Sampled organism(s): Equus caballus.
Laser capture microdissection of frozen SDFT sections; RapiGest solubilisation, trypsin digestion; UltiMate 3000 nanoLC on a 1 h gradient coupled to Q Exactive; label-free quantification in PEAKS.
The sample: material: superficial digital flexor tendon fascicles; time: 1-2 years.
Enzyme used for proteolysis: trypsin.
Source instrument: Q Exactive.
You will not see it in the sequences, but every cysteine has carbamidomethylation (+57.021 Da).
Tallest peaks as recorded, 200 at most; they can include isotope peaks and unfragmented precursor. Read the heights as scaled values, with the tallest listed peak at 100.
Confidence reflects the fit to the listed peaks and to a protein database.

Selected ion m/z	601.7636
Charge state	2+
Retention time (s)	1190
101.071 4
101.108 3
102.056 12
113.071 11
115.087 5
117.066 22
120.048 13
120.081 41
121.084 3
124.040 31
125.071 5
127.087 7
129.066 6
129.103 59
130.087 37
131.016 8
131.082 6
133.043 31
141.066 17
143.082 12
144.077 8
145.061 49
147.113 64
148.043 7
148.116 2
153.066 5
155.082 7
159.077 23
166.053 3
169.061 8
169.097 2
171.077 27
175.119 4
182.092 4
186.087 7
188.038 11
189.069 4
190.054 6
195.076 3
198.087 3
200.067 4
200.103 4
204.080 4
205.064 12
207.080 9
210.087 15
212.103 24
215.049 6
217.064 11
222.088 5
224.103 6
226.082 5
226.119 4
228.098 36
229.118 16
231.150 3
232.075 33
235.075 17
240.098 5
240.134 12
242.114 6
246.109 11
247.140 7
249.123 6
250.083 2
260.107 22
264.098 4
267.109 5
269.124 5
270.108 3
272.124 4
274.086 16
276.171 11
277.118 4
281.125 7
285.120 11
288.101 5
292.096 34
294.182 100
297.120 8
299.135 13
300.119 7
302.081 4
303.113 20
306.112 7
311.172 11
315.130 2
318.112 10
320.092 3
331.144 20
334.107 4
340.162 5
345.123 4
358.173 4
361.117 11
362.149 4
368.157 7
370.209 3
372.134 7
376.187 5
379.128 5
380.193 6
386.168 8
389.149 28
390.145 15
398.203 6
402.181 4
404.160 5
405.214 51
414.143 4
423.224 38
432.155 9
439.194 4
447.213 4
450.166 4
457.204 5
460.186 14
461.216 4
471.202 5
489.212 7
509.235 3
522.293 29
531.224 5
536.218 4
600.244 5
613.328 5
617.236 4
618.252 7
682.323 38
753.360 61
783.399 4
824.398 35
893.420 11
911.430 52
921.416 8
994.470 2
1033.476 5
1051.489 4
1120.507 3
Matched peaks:
101.11  K immonium
102.06  E immonium
115.09  AA-CO internal
117.07  a2+
120.08  F immonium
121.08  F immonium iso1
129.10  y1-H2O+
130.09  y1-NH3+
131.08  SA-CO internal
133.04  C(cam) immonium
141.07  SA-H2O internal
143.08  AA internal
145.06  b2+
147.11  y1+
148.12  y1+ iso1
159.08  SA internal
204.08  AC-CO internal
205.06  GM[+15.9949] internal
207.08  M[+15.9949]S-CO internal
217.06  M[+15.9949]S-H2O internal
228.10  b3-CH4SO+
229.12  VE internal
232.08  AC internal
235.08  M[+15.9949]S internal
249.12  EF-CO internal
260.11  CV internal
264.10  a3+
274.09  b3-H2O+
276.17  y2-H2O+
277.12  EF internal
288.10  M[+15.9949]SA-H2O internal
292.10  b3+
294.18  y2+
303.11  AAC internal
306.11  M[+15.9949]SA internal
315.13  b4-CH4SO+
331.14  ACV internal
361.12  b4-H2O+
376.19  VEF internal
379.13  b4+
386.17  b5-CH4SO+
389.15  CVE internal
390.15  SAAC internal
402.18  AACV internal
405.21  y3-H2O+
423.22  y3+
432.16  b5-H2O+
447.21  y8-H2O++
450.17  b5+
457.20  b6-CH4SO+
460.19  ACVE internal
522.29  y4+
536.22  CVEF internal
617.24  b7-CH4SO+
682.32  y5+
753.36  y6+
824.40  y7+
893.42  y8-H2O+
911.43  y8+
994.47  y9-CH4SO+
1051.49  y10-CH4SO+
Interpretation: SGM[+15.9949]SAACVEFK
Match confidence: confident
PTMs: oxidation on M3
Chemical formula: C49H79N13O18S2
Calculated mass: 1201.5107 Da
Precursor error: +1.6 ppm
Bond coverage: 9 of 10
Protein's organism: Equus caballus
Stretches of unproven order: S1-G2